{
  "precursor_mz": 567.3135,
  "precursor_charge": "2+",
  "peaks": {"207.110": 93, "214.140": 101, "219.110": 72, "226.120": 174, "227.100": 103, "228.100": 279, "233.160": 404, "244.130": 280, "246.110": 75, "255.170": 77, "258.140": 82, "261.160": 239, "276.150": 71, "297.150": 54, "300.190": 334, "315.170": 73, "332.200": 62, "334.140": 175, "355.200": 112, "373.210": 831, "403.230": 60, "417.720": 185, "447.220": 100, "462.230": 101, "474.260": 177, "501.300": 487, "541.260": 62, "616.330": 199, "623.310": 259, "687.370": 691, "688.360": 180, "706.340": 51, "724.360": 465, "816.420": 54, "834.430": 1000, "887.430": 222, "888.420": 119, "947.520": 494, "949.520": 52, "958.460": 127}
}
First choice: SVIFADKPEK
Posterior probability: 99%
Formula: C52H84N12O16 | Calculated monoisotopic mass: 1132.6128 Da | Share of listed intensity explained: 66% | Taxon: Rattus norvegicus | Observed mass: 1132.612 Da | Peptide ends: one end was not made by the enzyme
Marked peaks:
| m/z | ion |
|---|---|
| 219.110 | int. FA |
| 227.100 | int. PE |
| 244.130 | int. DK |
| 258.140 | y2-H2O |
| 261.160 | int. IF |
| 276.150 | y2 |
| 300.190 | b3 |
| 334.140 | int. FAD |
| 355.200 | y3-H2O |
| 373.210 | y3 |
| 417.720 | y7++ |
| 447.220 | int. IFAD |
| 462.230 | int. FADK |
| 474.260 | y8++ |
| 501.300 | y4 |
| 616.330 | y5 |
| 687.370 | y6 |
| 816.420 | y7-H2O |
| 834.430 | y7 |
| 947.520 | y8 |

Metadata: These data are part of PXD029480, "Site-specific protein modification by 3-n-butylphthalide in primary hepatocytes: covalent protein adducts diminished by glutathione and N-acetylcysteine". The specimen is from Rattus norvegicus. Primary rat hepatocyte proteins digested and analysed by LC-MS/MS on a Q Exactive HF-X to identify 3-OH-NBP-modified Cys, Lys and Ser sites. Digestion was done with trypsin. What were the spectra measured on? Q Exactive HF-X.